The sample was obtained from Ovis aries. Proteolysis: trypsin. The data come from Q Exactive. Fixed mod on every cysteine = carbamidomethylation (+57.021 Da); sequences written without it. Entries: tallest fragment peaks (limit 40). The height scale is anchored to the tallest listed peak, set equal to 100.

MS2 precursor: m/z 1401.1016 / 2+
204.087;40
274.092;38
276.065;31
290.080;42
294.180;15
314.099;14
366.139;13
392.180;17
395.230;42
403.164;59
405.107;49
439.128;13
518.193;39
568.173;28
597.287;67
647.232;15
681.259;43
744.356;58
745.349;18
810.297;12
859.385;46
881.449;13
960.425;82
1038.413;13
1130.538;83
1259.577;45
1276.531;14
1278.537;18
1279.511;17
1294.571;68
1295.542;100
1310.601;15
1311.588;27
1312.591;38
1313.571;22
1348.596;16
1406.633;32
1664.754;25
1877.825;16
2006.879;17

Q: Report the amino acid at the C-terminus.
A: Lysine (K).

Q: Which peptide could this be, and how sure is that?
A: IYDCELEDVEEFEGLTDFSDTFK
ID confidence: confident

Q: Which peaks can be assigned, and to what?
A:
internal DC: 276.065
internal CE: 290.080
y2: 294.180
b3: 392.180
y3: 395.230
internal CEL: 403.164
internal DCE: 405.107
internal YDC: 439.128
internal DCEL: 518.193
internal YDCE: 568.173
y5: 597.287
b5: 681.259
y6: 744.356
y7: 859.385
y8: 960.425
b8: 1038.413
y10: 1130.538
y11: 1259.577
y12: 1406.633
y14: 1664.754

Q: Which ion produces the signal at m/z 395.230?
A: It is y3 at m/z 395.230: the last 3 residues (TFK), charge 1+.

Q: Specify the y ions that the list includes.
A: y2, y3, y5, y6, y7, y8, y10, y11, y12 and y14.

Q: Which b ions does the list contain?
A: b3, b5 and b8.

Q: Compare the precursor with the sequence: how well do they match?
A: The m/z calculates to 1401.1047, so the error is -2.2 ppm.